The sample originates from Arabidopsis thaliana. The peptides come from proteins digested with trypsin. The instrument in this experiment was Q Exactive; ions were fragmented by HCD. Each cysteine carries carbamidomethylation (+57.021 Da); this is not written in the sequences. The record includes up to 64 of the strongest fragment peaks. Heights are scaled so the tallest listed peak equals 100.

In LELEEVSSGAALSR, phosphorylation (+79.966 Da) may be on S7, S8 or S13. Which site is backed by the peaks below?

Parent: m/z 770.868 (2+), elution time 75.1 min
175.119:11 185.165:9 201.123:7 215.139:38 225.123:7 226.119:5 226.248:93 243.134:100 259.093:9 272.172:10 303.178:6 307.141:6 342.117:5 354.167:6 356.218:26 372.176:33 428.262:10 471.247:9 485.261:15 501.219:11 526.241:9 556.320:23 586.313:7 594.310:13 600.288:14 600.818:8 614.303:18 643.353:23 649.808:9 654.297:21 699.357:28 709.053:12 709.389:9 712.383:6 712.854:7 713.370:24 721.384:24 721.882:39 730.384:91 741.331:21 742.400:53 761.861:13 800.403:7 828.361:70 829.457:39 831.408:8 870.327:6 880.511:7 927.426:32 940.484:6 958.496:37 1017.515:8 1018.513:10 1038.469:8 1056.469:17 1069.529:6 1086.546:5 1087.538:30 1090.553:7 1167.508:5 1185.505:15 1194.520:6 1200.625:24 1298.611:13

Position of the modification: S13. Written out: LELEEVSSGAALS(ph)R. The modification must be on S13, not on S8, to fit y2 at 342.117, y4 at 526.241 and y6 at 654.297. Modification at S13 explains y4 at 526.241, y6 at 654.297 and y7 at 741.331; modification at S7 does not.

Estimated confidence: confident
Explained peaks: 243.134: b2 | 730.384: y8-H3PO4 | 828.361: y8 | 721.882: precursor-H3PO4++ | 829.457: y9-H3PO4 | 215.139: a2 | 958.496: y10-H3PO4 | 372.176: internal ELE | 927.426: y9 | 1087.538: y11-H3PO4 | 356.218: b3 | 713.370: b6 | 1200.625: y12-H3PO4 | 643.353: y7-H3PO4 | 556.320: y6-H3PO4 | 654.297: y6 | 741.331: y7 | 614.303: b5 | 1056.469: y10 | 1185.505: y11 | 485.261: b4 | 1298.611: y12 | 761.861: precursor-H2O++ | 175.119: y1 | 501.219: internal ELEE | 428.262: y4-H3PO4 | 259.093: internal EE | 526.241: y4 | 649.808: y12++ | 471.247: internal LEEV | 600.818: y12-H3PO4++ | 1038.469: y10-H2O | 800.403: b7 | 225.123: b2-H2O | 354.167: internal ELE-H2O | 1167.508: y11-H2O | 342.117: y2 | 1086.546: b11